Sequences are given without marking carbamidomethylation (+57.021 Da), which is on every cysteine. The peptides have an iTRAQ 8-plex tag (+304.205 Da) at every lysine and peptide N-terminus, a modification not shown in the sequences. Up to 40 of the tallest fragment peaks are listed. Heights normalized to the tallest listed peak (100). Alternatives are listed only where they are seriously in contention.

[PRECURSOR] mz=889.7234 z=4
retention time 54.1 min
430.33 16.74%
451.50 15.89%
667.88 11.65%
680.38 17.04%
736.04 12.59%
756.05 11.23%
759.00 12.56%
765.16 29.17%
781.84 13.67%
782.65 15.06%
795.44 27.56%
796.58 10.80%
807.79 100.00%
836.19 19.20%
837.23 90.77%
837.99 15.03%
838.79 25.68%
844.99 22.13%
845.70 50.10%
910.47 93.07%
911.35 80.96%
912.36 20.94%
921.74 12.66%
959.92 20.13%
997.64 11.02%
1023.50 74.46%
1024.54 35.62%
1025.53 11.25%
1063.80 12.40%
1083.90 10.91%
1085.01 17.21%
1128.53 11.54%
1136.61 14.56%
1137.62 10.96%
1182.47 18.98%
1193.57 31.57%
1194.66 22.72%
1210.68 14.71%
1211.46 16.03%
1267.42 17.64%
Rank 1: RQLAELNKNPVEGFSAGLIDDNDLYR 90%
Modifications: only the fixed ones; Chemical formula: C142[13C]14H251N43[15N]2O49; Calculated monoisotopic mass: 3554.8943 Da; Mass error: -8.4 ppm; Observed mass: 3554.864 Da; Stretches of unproven order: R1-N9, P10-F14, N22-R26
Annotated peaks: 807.79 = b17^3, 910.47 = y7, 1023.50 = y8, 1024.54 = y8 iso1, 1193.57 = y10, 765.16 = b15^3, 795.44 = y6, 838.79 = b9^2, 1194.66 = y10 iso1, 959.92 = b21^3, 1182.47 = b16^2, 1267.42 = b18^2, 680.38 = y5, 1210.68 = b17^2, 1136.61 = y9, 736.04 = b14^3, 997.64 = b6-18 or b22^3, 1137.62 = y9 iso1, 796.58 = y6 iso1

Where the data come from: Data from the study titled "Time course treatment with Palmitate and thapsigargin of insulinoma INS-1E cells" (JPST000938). Species sampled: Rattus rattus. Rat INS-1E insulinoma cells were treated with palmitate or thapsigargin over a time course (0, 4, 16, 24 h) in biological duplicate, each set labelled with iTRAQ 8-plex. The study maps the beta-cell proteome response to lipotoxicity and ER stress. Sample conditions: material: INS-1E insulinoma cells; strain: INS-1E. Proteolysis: trypsin. MS instrument: LTQ Orbitrap Velos | fragmentation: CID. Low-resolution MS/MS; allow 0.5 m/z on fragment masses.